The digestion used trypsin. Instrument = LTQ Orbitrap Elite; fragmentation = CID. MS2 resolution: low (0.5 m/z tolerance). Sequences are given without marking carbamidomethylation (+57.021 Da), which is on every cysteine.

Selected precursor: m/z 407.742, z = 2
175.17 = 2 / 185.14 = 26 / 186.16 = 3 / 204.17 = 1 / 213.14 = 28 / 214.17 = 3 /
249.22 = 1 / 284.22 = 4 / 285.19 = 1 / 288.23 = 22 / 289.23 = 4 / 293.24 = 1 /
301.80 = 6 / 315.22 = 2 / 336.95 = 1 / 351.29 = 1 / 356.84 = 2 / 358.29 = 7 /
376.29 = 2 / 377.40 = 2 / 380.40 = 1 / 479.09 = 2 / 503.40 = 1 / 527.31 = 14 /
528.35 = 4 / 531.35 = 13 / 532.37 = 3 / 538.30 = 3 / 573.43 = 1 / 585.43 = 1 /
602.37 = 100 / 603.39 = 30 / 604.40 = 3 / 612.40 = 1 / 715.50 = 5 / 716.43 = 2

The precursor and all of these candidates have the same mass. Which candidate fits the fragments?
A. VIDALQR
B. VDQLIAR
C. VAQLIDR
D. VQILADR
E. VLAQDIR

Option: E; peptide: VLAQDIR. b and y ion matches: 6 for A, 3 for B, 3 for C, 3 for D and 10 for E.

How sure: very high
Interpreted peaks: y1+ 175.17, a2+ 185.14, b2+ 213.14, b3+ 284.22, y2+ 288.23, y5++ 301.80, y6++ 358.29, b5+ 527.31, b5+ 13C 528.35, y4+ 531.35, y4+ 13C 532.37, y5+ 602.37, y5+ 13C 603.39, y6+ 715.50, y6+ 13C 716.43